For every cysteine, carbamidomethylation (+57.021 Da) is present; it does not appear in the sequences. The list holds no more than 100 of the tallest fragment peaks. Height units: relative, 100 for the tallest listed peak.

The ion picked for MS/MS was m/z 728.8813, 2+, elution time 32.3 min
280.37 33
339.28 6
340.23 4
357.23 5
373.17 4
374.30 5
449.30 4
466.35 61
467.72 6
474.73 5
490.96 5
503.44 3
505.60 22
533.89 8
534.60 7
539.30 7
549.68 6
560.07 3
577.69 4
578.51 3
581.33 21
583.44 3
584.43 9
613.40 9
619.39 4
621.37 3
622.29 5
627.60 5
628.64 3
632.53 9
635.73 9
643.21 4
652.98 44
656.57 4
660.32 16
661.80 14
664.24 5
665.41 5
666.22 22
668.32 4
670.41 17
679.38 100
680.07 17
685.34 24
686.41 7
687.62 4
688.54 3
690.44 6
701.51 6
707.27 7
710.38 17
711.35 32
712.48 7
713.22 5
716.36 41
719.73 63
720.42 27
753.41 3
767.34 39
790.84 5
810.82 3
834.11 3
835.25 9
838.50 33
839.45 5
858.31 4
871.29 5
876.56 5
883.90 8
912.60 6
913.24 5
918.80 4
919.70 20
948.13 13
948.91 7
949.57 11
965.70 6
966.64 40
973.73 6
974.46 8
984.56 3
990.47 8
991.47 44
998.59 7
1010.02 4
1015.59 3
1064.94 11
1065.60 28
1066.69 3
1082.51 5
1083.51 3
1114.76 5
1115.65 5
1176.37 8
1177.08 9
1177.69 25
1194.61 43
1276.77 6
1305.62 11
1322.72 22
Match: K(+6)QEVQAWDGEVR(+6)
Confidence in the match: 99%
Modified residues: a heavy SILAC label on K1 and a heavy SILAC label on R12
Precursor error: -2.0 ppm
Explained intensity: 41%
Bonds covered: 10 of 11
Protein: Ubiquitin carboxyl-terminal hydrolase 5 (Usp5, P56399)
Protein positions: 163-174
Residues whose order the peaks leave open: G9-E10
Peak assignments:
280.37: y2
466.35: y4
581.33: y5
767.34: y6
838.50: y7
966.64: y8
1065.60: y9
1194.61: y10
1322.72: y11
661.80: y11^2
619.39: b5
690.44: b6
876.56: b7
991.47: b8
1177.69: b10
1276.77: b11
449.30: y4-17
949.57: y8-17
1305.62: y11-17
374.30: b3-18
974.46: b8-17
719.73: parent-18^2
839.45: y7 iso1
1066.69: y9 iso1

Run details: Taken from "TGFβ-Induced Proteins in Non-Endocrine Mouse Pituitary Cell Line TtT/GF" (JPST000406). Sample species: Mus musculus. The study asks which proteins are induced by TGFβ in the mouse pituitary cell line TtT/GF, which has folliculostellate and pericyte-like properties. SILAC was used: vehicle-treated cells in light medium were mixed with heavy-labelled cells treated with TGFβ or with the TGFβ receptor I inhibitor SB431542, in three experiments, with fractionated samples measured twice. Enzyme used for proteolysis: trypsin. Source instrument: LTQ Orbitrap. MS2 resolution: low (0.5 m/z tolerance).